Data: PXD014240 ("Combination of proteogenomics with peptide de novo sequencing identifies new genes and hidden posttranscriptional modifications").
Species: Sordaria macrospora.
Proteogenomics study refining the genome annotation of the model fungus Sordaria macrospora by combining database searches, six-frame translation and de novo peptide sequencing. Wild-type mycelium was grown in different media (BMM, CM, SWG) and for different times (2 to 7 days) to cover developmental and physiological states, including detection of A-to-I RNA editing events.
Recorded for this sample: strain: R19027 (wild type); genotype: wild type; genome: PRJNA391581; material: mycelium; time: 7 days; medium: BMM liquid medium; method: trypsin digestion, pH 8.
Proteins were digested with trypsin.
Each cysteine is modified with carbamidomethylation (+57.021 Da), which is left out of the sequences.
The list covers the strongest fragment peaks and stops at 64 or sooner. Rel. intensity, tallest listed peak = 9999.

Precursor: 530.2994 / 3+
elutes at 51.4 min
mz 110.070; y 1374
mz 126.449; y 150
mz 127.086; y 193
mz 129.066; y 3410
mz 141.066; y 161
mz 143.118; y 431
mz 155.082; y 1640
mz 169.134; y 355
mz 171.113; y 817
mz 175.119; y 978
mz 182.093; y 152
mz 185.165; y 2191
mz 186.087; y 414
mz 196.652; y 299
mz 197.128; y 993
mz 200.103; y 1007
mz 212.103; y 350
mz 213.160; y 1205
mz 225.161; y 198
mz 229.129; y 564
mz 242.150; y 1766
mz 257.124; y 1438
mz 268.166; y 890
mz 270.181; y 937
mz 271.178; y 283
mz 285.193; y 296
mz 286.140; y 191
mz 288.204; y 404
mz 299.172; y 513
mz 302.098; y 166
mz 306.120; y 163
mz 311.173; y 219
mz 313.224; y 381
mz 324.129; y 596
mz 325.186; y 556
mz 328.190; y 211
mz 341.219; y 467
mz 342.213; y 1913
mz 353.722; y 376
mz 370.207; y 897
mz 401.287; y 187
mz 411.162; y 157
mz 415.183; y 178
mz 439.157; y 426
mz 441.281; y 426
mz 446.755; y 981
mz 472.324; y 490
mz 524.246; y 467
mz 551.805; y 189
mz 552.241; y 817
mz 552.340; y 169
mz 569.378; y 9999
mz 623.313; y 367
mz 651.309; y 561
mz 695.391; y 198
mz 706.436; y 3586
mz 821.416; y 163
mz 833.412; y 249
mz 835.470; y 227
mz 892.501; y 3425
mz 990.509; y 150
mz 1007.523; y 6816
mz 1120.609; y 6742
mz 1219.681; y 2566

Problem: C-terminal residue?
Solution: R, arginine.

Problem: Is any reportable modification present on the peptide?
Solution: Nope.

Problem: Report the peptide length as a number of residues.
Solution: It contains 16 residues.

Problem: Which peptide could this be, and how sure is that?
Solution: GAAGLVLDGEHPAILR (confident, 99%)

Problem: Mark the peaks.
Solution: y1 175.12, y2 288.20, y3 401.29, y4 472.32, y5 569.38, y5²⁺ 285.19, y6 706.44, y6²⁺ 353.72, y7 835.47, y8 892.50, y8²⁺ 446.76, y9 1007.52, y10 1120.61, y11 1219.68, y13²⁺ 695.39, b2 129.07, b3 200.10, b4 257.12, b5 370.21, y2-NH3 271.18, y9-NH3 990.51, y10-H2O²⁺ 551.81, b3-H2O 182.09, a4 229.13, a5 342.21, int(GL-CO) 143.12, int(GL) 171.11, int(LV-CO) 185.17, int(LV) 213.16, int(AGL) 242.15, int(GLV) 270.18, int(LDG) 286.14, int(DGE) 302.10, int(GEH-H2O) 306.12, int(GEH) 324.13, int(AGLV) 341.22, int(LDGE) 415.18, int(DGEH) 439.16, imm(H) 110.07

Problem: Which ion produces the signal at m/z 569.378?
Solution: At m/z 569.378 the ion is y5, which denotes the last 5 residues (PAILR), charge 1+.

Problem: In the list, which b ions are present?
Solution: b2, b3, b4 and b5.

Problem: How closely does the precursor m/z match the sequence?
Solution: With a calculated m/z of 530.2984, the error comes to +1.9 ppm.